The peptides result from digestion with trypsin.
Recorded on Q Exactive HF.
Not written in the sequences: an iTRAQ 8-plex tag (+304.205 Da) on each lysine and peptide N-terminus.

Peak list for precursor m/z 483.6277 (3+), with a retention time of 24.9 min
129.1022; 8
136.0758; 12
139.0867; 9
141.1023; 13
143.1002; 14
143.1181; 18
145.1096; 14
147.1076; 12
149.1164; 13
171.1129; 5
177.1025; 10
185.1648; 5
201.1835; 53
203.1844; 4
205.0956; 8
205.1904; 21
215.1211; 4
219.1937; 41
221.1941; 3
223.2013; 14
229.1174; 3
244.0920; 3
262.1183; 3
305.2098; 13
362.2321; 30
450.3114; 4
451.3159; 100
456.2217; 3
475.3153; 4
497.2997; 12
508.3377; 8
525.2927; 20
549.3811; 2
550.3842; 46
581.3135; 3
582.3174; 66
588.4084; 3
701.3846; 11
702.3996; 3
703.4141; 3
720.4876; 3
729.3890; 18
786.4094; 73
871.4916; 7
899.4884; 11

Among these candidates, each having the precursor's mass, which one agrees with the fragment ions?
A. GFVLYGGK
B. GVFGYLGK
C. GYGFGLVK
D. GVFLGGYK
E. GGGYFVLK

C fits best.

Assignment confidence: 99%
Matched peaks: immonium Y (136.0758), int GL-CO (143.1181), int GL (171.1129), int GF-CO (177.1025), int GF (205.0956), int GFG (262.1183), whole tag (305.2098), b1 (362.2321), y1 (451.3159), a2 (497.2997), b2 (525.2927), y2 (550.3842), b3 (582.3174), a4 (701.3846), y4 (720.4876), b4 (729.3890), b5 (786.4094), a6 (871.4916), b6 (899.4884)